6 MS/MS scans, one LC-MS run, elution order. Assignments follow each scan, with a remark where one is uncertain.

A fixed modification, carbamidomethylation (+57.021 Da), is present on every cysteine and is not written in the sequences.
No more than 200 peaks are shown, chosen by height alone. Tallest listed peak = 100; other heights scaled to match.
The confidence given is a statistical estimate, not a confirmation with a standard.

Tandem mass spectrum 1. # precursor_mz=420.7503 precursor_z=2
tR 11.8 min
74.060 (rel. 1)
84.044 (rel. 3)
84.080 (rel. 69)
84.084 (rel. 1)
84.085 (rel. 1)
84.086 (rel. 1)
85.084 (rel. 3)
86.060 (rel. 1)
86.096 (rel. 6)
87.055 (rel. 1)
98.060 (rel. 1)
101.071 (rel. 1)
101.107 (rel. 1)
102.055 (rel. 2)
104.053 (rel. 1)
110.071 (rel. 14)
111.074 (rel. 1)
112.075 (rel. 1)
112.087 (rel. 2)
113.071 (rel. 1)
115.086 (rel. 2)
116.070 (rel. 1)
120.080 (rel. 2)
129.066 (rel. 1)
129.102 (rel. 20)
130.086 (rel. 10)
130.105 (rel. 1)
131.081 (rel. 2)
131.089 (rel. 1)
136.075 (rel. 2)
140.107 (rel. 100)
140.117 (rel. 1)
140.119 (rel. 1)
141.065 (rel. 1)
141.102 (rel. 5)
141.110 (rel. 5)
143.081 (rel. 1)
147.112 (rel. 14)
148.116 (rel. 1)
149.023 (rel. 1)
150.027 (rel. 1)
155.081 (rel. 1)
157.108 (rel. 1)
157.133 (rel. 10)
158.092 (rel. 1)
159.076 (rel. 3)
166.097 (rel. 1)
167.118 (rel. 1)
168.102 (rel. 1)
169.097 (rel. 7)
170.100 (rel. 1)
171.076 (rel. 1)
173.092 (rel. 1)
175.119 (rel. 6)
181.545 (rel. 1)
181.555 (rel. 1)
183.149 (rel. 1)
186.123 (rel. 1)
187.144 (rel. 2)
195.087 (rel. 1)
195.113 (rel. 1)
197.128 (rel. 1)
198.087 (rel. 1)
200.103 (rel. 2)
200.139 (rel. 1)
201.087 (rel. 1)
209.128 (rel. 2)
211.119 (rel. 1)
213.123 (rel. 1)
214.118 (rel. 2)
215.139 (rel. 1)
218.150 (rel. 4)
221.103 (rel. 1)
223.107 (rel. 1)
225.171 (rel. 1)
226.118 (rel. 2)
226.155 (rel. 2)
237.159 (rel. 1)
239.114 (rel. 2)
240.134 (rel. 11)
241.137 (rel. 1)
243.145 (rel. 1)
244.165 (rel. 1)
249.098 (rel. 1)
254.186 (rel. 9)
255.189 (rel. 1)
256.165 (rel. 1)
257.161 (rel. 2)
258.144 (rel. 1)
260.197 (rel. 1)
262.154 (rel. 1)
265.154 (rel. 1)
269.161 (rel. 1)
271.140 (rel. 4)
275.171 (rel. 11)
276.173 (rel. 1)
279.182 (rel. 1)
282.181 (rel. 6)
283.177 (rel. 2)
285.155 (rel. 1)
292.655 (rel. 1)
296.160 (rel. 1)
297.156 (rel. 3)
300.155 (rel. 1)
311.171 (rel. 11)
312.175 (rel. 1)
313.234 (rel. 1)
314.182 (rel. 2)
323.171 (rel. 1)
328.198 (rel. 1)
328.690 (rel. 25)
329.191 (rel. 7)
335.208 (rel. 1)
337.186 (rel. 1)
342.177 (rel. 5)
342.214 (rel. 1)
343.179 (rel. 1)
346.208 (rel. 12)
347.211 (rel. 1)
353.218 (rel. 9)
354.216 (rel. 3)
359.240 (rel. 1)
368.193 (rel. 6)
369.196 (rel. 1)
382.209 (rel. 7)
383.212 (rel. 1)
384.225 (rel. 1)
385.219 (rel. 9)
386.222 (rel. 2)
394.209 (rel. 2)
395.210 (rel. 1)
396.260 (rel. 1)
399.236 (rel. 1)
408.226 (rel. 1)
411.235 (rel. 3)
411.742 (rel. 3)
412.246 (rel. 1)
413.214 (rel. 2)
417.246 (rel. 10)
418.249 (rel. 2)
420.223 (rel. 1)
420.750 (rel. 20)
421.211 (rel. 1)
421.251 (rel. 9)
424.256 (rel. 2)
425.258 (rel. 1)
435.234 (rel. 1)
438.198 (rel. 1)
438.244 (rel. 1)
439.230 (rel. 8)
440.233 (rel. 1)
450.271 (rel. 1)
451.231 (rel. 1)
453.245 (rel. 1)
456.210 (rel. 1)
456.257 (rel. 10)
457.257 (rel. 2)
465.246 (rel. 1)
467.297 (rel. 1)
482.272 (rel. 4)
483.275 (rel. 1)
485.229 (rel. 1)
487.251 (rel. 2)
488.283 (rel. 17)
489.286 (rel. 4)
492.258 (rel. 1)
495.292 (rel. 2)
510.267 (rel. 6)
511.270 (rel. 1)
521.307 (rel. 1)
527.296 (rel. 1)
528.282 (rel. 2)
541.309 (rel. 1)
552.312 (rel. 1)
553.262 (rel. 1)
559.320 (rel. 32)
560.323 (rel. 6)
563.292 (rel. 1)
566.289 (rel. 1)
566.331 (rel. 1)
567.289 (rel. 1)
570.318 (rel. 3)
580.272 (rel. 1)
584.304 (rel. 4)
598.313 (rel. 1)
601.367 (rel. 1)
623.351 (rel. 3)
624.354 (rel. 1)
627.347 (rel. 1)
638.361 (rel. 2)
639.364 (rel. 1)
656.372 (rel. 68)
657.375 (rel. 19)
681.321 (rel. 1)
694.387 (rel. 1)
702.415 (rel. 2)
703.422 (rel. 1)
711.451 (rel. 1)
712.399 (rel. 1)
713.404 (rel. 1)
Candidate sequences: {"TKPPAAQK": "highly likely"}
Peaks accounted for: {"74.060": "a1", "84.044": "imm Q-NH3", "84.080": "imm K-NH3", "101.071": "imm Q", "101.107": "imm K", "129.102": "y1-H2O", "130.086": "y1-NH3", "130.105": "y1-H2O iso1", "131.089": "y1-NH3 iso1", "147.112": "y1", "148.116": "y1 iso1", "209.128": "y4 2+", "213.123": "b2-NH3", "257.161": "y2-H2O", "258.144": "y2-NH3", "275.171": "y2", "276.173": "y2 iso1", "328.198": "y3-H2O", "346.208": "y3", "347.211": "y3 iso1", "396.260": "a4", "399.236": "y4-H2O", "411.742": "prec-H2O 2+", "412.246": "prec-H2O 2+ iso1", "417.246": "y4", "418.249": "y4 iso1", "420.750": "prec 2+", "421.251": "prec 2+ iso1", "424.256": "b4", "425.258": "b4 iso1", "467.297": "a5", "495.292": "b5", "566.331": "b6", "694.387": "b7"}

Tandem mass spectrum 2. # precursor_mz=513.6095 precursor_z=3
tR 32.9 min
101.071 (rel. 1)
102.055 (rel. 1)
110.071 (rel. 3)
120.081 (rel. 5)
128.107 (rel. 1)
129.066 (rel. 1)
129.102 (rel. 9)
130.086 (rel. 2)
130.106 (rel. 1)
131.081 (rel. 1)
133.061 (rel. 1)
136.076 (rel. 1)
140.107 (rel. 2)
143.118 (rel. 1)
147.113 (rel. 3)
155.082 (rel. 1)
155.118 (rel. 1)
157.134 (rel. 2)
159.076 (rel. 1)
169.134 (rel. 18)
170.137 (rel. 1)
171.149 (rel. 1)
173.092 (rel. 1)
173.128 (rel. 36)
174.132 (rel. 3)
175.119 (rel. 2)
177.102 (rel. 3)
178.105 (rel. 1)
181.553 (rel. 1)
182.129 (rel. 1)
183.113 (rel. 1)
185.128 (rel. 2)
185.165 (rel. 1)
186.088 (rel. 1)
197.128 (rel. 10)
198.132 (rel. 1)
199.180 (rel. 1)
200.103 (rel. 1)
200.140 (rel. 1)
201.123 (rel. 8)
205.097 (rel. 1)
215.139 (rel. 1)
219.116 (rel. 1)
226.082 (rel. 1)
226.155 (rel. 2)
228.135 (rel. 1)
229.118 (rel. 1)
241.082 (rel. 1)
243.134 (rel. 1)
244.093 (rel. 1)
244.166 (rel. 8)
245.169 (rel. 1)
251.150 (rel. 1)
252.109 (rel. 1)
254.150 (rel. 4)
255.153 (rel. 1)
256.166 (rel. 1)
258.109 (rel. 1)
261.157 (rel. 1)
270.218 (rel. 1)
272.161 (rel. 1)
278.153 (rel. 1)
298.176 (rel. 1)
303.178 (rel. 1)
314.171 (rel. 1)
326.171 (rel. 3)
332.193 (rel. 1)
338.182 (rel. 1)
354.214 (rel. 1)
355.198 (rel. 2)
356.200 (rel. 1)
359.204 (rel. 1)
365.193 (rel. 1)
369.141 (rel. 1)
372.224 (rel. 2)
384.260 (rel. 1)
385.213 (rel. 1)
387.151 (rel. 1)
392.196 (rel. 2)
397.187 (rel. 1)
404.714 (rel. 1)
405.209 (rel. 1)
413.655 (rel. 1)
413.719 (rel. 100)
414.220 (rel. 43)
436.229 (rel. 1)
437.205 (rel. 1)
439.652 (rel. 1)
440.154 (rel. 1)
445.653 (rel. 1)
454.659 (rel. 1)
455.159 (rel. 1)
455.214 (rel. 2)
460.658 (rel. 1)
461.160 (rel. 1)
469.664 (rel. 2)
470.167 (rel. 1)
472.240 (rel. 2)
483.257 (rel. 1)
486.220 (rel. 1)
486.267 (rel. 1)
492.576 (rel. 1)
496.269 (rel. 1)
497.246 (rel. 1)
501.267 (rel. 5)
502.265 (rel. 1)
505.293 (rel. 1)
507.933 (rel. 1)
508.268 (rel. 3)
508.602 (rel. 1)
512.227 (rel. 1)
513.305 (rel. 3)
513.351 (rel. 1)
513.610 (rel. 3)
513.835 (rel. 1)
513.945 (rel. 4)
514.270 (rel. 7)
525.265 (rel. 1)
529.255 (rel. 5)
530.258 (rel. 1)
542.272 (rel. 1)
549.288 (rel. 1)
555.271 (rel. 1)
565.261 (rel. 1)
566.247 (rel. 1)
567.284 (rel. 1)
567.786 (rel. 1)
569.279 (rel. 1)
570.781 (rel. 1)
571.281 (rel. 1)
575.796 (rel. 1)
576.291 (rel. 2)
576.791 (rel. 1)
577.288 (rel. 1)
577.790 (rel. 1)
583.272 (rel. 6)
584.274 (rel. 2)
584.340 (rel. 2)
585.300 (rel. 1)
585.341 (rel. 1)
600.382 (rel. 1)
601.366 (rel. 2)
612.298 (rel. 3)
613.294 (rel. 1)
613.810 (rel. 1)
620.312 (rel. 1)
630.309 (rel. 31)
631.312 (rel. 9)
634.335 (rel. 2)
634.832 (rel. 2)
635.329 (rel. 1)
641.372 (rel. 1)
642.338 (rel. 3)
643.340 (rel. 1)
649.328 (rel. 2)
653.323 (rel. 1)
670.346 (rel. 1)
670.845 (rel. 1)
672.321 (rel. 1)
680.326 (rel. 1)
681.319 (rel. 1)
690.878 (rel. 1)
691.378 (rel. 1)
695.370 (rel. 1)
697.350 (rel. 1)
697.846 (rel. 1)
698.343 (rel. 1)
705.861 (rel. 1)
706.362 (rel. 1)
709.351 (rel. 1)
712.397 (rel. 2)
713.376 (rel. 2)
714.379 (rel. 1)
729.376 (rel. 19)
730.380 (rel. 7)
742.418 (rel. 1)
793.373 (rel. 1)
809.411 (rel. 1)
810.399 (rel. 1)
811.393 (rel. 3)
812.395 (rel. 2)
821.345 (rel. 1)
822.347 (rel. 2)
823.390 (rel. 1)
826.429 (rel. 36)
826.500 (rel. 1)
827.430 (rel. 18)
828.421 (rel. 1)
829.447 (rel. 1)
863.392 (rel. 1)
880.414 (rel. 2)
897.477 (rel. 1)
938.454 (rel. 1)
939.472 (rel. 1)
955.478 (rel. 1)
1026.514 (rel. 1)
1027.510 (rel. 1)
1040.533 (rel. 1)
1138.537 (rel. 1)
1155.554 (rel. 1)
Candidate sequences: {"KAALEAQNALHNMK": "almost certain"}
Peaks accounted for: {"101.071": "imm Q", "102.055": "imm E", "110.071": "imm H", "129.102": "y1-H2O", "130.086": "y1-NH3", "130.106": "y1-H2O iso1", "147.113": "y1", "157.134": "int AL-CO", "182.129": "b2-H2O", "183.113": "b2-NH3", "185.128": "int AL", "186.088": "int NA", "200.103": "int AQ", "200.140": "b2", "215.139": "int LE-CO", "243.134": "int LE", "251.150": "int LH", "252.109": "int HN", "254.150": "b3-NH3", "255.153": "b3-NH3 iso1", "256.166": "int AAL", "278.153": "y2", "314.171": "int ALE", "365.193": "int LHN", "384.260": "b4", "392.196": "y3", "405.209": "b8-NH3 2+", "436.229": "int NALH", "507.933": "prec-NH3 3+", "508.268": "prec-NH3 3+ iso1", "508.602": "prec-NH3 3+ iso2", "513.610": "prec 3+", "513.945": "prec 3+ iso1", "529.255": "y4", "530.258": "y4 iso1", "569.279": "y10-H2O 2+", "584.340": "b6", "585.341": "b6 iso1", "642.338": "y5", "643.340": "y5 iso1", "670.346": "y12 2+", "670.845": "y12 2+ iso1", "695.370": "b7-NH3", "697.350": "y13-NH3 2+", "697.846": "y13-NH3 2+ iso1", "698.343": "y13-NH3 2+ iso2", "705.861": "y13 2+", "706.362": "y13 2+ iso1", "712.397": "b7", "713.376": "y6", "714.379": "y6 iso1", "809.411": "b8-NH3", "810.399": "y7-NH3", "897.477": "b9", "938.454": "y8-NH3", "955.478": "y8", "1026.514": "y9", "1027.510": "y9 iso1", "1138.537": "y10-NH3", "1155.554": "y10"}
Probably co-isolated: SLPVEEQPK [z=2] - b2 201.123, y2 244.166, b3 298.176, y3 372.224, y4 501.267, y5 630.309, y6 729.376, y7 826.429

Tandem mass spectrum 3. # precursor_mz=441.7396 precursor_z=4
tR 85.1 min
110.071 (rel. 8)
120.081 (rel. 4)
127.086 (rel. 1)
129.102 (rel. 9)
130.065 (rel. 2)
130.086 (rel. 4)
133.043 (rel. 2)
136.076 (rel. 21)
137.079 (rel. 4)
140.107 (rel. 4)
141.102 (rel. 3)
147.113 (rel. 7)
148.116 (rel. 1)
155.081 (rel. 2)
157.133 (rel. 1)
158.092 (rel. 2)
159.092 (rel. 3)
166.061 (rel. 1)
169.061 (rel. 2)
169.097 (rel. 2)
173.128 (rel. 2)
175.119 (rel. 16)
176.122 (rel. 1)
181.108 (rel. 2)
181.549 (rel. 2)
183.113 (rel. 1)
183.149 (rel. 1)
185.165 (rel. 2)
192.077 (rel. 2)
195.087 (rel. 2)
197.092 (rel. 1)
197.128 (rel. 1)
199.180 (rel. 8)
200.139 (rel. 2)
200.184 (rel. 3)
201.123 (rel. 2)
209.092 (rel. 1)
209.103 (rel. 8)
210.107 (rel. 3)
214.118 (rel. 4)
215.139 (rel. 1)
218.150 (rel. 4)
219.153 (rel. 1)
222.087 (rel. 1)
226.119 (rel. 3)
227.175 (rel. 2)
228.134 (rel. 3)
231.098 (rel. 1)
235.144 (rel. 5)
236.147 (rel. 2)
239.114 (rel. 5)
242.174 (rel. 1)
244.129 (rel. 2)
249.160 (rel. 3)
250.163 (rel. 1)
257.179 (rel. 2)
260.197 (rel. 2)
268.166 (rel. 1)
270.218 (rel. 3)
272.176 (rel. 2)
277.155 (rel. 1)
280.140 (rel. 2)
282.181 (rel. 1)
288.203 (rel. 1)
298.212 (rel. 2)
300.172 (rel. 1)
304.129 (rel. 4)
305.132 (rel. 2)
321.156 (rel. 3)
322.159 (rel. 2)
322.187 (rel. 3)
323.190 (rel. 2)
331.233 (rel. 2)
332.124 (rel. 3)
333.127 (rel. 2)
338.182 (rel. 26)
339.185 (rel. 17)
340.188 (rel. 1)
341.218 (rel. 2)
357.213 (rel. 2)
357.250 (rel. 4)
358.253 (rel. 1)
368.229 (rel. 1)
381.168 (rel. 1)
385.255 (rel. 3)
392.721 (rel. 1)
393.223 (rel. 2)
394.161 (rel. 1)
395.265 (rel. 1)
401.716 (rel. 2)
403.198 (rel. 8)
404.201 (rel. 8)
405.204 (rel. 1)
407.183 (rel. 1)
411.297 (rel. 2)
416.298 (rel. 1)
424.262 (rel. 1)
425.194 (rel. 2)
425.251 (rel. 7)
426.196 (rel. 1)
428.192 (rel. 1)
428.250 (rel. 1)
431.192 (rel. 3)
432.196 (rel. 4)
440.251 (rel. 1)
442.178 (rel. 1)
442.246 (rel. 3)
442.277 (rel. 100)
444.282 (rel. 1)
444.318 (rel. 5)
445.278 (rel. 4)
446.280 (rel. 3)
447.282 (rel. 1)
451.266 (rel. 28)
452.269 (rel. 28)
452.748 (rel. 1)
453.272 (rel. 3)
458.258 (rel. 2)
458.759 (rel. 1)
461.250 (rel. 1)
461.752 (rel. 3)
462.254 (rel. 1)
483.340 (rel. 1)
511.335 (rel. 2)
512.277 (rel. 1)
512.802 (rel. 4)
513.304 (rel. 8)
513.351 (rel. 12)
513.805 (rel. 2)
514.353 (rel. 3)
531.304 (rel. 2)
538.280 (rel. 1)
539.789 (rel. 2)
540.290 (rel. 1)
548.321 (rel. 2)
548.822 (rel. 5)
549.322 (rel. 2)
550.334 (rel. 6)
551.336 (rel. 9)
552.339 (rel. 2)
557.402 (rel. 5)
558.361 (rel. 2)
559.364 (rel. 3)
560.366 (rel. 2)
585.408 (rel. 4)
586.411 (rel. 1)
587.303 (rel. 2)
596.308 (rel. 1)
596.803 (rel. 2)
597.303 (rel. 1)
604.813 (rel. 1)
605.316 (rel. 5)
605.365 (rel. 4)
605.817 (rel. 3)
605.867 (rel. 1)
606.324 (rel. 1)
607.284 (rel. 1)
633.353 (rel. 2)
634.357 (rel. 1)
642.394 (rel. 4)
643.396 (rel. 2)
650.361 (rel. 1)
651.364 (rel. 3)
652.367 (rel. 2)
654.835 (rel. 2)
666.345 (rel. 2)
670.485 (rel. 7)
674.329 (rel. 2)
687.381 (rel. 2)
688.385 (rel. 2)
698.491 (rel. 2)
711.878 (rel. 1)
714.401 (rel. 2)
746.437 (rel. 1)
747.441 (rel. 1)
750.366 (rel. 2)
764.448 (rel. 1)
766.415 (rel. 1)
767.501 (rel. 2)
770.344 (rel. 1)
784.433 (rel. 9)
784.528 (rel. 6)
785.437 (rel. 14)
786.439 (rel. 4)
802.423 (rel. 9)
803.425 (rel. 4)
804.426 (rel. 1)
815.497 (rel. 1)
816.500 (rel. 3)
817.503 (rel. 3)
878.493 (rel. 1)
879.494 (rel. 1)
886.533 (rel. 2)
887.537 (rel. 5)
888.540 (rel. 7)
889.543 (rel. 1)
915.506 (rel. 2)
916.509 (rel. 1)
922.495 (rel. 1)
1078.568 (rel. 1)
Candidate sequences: {"VDKITEYLCEPLRK": "highly likely"}
Peaks accounted for: {"129.102": "y1-H2O", "130.086": "y1-NH3", "133.043": "imm C(cam)", "136.076": "imm Y", "137.079": "imm Y iso1", "147.113": "y1", "148.116": "y1 iso1", "197.092": "b2-H2O", "200.139": "y3-NH3 2+", "257.179": "y4 2+", "401.716": "y6 2+", "416.298": "y3", "458.258": "y7 2+", "458.759": "y7 2+ iso1", "513.351": "y4", "514.353": "y4 iso1", "539.789": "y8 2+", "540.290": "y8 2+ iso1", "642.394": "y5", "643.396": "y5 iso1", "654.835": "y10 2+", "766.415": "y12-H2O 2+", "802.423": "y6", "803.425": "y6 iso1", "804.426": "y6 iso2", "915.506": "y7", "916.509": "y7 iso1", "1078.568": "y8"}
Probably co-isolated: LIAHAGSLLNLAK [z=3] - y2 218.150, b2 227.175, b3 298.212, y3 331.233, y4 445.278, y5 558.361, b7 650.361, y8 815.497, y9 886.533

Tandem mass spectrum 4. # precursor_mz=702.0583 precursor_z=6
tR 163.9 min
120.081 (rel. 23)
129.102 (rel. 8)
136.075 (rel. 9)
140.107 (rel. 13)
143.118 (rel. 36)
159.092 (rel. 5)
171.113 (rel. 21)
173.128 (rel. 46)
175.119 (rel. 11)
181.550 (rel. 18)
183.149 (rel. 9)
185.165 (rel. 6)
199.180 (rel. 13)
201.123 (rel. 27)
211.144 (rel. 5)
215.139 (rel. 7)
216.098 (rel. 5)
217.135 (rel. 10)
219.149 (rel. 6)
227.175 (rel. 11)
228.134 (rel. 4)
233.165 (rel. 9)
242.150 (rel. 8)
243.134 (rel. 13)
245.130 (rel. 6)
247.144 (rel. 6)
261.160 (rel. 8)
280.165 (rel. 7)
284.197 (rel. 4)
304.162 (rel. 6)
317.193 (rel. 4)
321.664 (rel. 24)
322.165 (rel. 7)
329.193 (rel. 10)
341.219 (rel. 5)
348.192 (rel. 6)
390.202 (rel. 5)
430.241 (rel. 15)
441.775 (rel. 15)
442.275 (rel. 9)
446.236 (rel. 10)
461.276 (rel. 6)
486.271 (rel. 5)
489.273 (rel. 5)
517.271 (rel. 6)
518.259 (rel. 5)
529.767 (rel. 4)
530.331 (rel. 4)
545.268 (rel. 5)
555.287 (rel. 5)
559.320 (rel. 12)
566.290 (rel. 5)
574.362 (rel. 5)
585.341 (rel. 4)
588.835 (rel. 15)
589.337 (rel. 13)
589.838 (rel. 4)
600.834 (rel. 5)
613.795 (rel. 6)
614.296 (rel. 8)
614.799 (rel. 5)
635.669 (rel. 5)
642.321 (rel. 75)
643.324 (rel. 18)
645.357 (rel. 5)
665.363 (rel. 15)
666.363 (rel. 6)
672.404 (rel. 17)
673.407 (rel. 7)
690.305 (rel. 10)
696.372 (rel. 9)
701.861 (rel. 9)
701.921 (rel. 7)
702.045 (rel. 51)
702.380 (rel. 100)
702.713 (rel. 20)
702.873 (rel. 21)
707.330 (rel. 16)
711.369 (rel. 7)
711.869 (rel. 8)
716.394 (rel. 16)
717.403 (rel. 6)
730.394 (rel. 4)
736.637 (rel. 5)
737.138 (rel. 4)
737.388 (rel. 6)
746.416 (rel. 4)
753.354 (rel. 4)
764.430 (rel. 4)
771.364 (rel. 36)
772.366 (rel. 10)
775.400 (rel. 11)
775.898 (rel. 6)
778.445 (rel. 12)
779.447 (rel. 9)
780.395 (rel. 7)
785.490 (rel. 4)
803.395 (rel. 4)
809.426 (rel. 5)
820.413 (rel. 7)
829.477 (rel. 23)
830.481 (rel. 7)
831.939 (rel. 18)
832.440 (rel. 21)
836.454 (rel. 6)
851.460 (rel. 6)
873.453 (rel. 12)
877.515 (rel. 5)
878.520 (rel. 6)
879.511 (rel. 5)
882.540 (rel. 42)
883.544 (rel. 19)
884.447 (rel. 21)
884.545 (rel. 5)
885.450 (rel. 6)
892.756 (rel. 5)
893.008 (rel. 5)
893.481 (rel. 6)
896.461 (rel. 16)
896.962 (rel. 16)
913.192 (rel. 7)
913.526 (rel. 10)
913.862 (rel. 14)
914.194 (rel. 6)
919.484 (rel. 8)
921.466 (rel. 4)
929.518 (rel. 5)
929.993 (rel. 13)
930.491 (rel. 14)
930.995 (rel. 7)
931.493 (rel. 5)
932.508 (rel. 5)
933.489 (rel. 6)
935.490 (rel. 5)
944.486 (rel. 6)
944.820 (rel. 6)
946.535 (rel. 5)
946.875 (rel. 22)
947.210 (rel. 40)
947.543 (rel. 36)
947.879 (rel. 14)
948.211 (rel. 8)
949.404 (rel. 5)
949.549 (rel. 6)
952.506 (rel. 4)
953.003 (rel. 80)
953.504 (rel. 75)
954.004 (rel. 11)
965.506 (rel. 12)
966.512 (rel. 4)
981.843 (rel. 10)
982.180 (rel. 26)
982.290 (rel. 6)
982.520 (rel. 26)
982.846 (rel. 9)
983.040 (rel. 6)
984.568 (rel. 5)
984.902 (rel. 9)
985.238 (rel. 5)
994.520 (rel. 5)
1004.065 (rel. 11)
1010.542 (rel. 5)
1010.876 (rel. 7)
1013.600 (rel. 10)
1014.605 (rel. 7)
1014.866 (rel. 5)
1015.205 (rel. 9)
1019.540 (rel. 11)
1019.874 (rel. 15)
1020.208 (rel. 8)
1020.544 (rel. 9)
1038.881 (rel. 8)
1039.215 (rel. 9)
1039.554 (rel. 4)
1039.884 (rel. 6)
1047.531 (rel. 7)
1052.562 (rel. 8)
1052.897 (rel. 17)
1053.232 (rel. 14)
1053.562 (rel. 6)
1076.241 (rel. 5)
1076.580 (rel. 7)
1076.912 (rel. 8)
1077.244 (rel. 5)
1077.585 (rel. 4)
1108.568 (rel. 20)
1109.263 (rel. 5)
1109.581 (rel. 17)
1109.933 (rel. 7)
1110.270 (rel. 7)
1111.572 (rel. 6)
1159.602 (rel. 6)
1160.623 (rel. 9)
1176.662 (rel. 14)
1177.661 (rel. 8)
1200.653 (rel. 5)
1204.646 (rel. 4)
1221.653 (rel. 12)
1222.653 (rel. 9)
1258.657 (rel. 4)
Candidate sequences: {"AVLGANDPEKNFLTTAIRPHGIFGPRDPQLVPILIEAAR": "highly likely"}
Peaks accounted for: {"120.081": "imm F", "143.118": "a2", "171.113": "b2", "175.119": "y1", "280.165": "y5 2+", "284.197": "b3", "317.193": "y3", "341.219": "b4", "441.775": "y8 2+", "442.275": "y8 2+ iso1", "446.236": "y4", "555.287": "b11 2+", "559.320": "y5", "672.404": "y6", "673.407": "y6 iso1", "785.490": "y7", "879.511": "y24 3+", "882.540": "y8", "883.544": "y8 iso1", "884.545": "y8 iso2", "913.192": "y25 3+", "913.526": "y25 3+ iso1", "913.862": "y25 3+ iso2", "914.194": "y25 3+ iso3", "946.535": "y17 2+", "946.875": "y26 3+", "947.210": "y26 3+ iso1", "947.543": "y26 3+ iso2", "947.879": "y26 3+ iso3", "984.568": "y27 3+", "984.902": "y27 3+ iso1", "985.238": "y27 3+ iso2", "1076.241": "b30 3+", "1076.580": "b30 3+ iso1", "1076.912": "b30 3+ iso2", "1077.244": "b30 3+ iso3", "1109.263": "b31 3+"}
Probably co-isolated: QSTTHLADGPFAVLVDYIR [z=3] - b2 216.098, y4 566.290, y5 665.363, y6 778.445, y7 877.515

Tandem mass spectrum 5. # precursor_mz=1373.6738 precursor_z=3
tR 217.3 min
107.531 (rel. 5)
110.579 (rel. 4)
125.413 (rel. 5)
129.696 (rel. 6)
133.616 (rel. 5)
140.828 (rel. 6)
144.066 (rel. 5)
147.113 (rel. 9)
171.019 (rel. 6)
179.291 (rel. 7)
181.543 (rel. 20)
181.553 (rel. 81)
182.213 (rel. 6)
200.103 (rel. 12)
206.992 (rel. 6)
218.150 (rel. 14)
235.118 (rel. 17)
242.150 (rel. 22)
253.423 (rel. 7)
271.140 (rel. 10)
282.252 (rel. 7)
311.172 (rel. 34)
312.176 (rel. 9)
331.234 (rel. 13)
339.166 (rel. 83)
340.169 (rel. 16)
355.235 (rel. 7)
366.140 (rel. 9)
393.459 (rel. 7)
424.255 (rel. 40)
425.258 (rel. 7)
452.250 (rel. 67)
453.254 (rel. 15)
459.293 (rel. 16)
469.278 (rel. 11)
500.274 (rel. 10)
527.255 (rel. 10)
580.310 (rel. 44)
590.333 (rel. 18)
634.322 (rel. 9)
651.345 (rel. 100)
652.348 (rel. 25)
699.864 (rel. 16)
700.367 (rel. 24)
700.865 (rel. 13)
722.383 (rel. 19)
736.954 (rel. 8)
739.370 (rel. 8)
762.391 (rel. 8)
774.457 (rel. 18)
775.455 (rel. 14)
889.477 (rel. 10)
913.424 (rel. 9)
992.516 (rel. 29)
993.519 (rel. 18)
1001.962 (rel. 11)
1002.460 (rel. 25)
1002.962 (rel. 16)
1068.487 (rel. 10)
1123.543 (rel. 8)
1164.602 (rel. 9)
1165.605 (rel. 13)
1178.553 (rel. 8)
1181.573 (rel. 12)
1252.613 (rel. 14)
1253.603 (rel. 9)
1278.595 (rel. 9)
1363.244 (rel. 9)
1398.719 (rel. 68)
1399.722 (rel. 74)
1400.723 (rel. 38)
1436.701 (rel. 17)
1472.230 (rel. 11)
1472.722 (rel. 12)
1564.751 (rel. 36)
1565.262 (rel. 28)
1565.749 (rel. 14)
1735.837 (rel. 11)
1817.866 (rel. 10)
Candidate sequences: {"(pyro)-QNLLQAAGNVGQASGELLQQIGESDTDPHFQDALMQLAK": "highly likely"}
Peaks accounted for: {"147.113": "y1", "200.103": "int QA", "218.150": "y2", "235.118": "int PH", "242.150": "int LQ", "271.140": "int QAA", "311.172": "a3", "312.176": "a3 iso1", "331.234": "y3", "339.166": "b3", "340.169": "b3 iso1", "355.235": "int LLQ", "424.255": "a4", "425.258": "a4 iso1", "452.250": "b4", "453.254": "b4 iso1", "459.293": "y4", "469.278": "int NLLQ", "580.310": "b5", "590.333": "y5", "634.322": "b6-NH3", "651.345": "b6", "652.348": "b6 iso1", "699.864": "y12 2+", "700.367": "y12 2+ iso1", "700.865": "y12 2+ iso2", "722.383": "b7", "774.457": "y7", "775.455": "y7 iso1", "889.477": "y8", "992.516": "b10", "993.519": "b10 iso1", "1001.962": "y18 2+", "1002.460": "y18 2+ iso1", "1002.962": "y18 2+ iso2", "1164.602": "y10", "1398.719": "y12", "1399.722": "y12 iso1", "1400.723": "y12 iso2"}

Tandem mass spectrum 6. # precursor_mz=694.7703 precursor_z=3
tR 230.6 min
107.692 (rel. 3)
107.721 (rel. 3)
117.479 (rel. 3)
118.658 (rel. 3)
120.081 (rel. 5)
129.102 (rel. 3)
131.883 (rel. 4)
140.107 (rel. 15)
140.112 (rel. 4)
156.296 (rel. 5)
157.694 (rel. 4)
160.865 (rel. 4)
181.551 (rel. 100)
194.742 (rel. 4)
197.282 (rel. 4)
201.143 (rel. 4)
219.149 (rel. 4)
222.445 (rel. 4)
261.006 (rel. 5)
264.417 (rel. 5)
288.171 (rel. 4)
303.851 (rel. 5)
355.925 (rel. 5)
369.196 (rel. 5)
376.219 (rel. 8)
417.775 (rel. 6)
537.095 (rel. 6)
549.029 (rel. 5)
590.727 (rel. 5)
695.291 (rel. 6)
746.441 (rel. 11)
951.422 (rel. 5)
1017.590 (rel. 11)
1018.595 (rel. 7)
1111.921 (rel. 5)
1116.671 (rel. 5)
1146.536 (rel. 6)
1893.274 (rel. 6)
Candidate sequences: {"KKPKVPVHAVLTATNPLIR": "about even"}
Peaks accounted for: {"129.102": "b2 2+", "201.143": "y3 2+"}

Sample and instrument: Species listed for the study: Escherichia coli and Homo sapiens. Conditions of this sample: strain: A549; material: cells; treatment: 4% formaldehyde fixation; dose: 1 mM labeling reagent; time: 30 min labeling; medium: Ham's F-12K with 10% FBS. Protease for the digest: trypsin. Instrument = Orbitrap Eclipse; fragmentation = HCD.